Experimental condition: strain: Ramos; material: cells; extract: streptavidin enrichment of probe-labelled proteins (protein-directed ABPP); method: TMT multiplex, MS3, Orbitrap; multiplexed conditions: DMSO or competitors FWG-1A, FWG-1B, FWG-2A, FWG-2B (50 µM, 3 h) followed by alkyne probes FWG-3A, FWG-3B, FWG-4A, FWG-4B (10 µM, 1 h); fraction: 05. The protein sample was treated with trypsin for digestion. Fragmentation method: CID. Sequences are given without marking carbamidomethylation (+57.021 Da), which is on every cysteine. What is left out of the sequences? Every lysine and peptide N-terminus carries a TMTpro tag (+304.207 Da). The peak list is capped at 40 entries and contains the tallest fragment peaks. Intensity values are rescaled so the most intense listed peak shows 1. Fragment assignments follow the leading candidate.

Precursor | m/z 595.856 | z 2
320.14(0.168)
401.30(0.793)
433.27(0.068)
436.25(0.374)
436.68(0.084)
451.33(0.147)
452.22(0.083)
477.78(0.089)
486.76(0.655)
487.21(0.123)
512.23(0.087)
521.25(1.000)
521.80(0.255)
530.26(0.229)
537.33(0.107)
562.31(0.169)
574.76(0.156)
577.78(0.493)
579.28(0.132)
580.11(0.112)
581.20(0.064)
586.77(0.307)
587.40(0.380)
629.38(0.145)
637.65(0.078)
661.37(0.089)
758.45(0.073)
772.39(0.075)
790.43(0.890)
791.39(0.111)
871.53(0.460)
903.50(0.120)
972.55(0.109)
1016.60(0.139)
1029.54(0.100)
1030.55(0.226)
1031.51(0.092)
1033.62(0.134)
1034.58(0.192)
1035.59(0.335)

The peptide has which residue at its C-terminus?
The residue is arginine (R).

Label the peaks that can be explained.
- y3 +ILR, 401.30
- y5 +ID, 629.38
- y6 +E, 758.45
- b1 +Q, 433.27
- b2 +E, 562.31
- b4 +ID, 790.43
- b5 +I, 903.50
- b6 +L, 1016.60
- b4-H2O, 772.39

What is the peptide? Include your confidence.
QEIDILR, probability 0.98

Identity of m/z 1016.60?
The ion at m/z 1016.60 is b6, corresponding to the first 6 residues (QEIDIL), charge 1+.

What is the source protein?
Non-receptor tyrosine-protein kinase TYK2 (TYK2, P29597), residues 946 to 952.

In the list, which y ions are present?
y3, y5 and y6.

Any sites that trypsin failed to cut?
None present.